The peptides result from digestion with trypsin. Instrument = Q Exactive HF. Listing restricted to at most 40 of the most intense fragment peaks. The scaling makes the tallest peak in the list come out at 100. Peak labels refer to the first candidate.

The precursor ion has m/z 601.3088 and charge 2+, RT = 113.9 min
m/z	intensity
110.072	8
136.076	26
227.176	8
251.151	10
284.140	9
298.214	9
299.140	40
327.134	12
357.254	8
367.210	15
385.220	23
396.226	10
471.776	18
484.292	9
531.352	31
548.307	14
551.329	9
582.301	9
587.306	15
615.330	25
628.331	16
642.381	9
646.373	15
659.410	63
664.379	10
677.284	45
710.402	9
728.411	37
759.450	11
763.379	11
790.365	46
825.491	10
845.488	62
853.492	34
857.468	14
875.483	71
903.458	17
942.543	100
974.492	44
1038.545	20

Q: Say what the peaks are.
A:
imm. H: 110.072
imm. Y: 136.076
a2: 299.140
b2: 327.134
y3-H2O: 367.210
y3: 385.220
y4: 484.292
y5: 615.330
y6-H2O: 710.402
y6: 728.411
y7-H2O: 857.468
y7: 875.483
y8: 1038.545

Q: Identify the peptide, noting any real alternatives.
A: YYFLMVHTK
Probability correct: 0.99